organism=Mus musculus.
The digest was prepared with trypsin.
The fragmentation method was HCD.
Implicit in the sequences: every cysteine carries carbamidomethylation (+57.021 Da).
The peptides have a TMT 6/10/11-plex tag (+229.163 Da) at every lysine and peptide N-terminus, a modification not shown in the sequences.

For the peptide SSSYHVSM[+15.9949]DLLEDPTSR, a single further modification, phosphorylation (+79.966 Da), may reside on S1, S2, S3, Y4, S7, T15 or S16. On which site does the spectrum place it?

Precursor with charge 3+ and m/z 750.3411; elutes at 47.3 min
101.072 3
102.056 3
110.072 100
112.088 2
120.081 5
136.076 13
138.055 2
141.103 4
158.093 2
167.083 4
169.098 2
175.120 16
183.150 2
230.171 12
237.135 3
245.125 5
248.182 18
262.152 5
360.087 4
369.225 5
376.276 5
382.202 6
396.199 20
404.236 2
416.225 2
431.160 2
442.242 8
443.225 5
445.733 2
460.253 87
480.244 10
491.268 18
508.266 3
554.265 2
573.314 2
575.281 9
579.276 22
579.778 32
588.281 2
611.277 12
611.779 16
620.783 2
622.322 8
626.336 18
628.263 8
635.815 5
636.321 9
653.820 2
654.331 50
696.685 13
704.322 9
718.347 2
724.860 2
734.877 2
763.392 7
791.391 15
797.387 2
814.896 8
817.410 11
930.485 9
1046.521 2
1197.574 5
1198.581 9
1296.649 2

So it is S7: SSSYHVS[+79.9663]M[+15.9949]DLLEDPTSR. The evidence from b5++ at 396.199, b4 at 654.331 and b5 at 791.391 fits S7 and not Y4. The assignment to S7 agrees with b5++ at 396.199, b3 at 491.268 and b4 at 654.331, while the assignment to S3 does not. Modification at S7 explains b5++ at 396.199, b3 at 491.268 and b4 at 654.331; modification at S2 does not.

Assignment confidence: 99%
Annotation: 102.06 is immonium E, 110.07 is immonium H, 112.09 is immonium R-NH3, 136.08 is immonium Y, 158.09 is y1-NH3, 175.12 is y1, 230.17 is cleaved tag, 237.14 is HV internal, 245.13 is y2-NH3, 262.15 is y2, 396.20 is b5++, 404.24 is b2, 442.24 is y4-H2O, 443.23 is y4-NH3, 445.73 is b6++, 460.25 is y4, 480.24 is b7-H3PO4++, 491.27 is b3, 575.28 is y5, 611.28 is b9-H3PO4++, 611.78 is b9-H3PO4++ isotope, 626.34 is a4, 636.32 is b4-H2O, 654.33 is b4, 704.32 is y6, 763.39 is a5, 791.39 is b5, 817.41 is y7, 930.49 is y8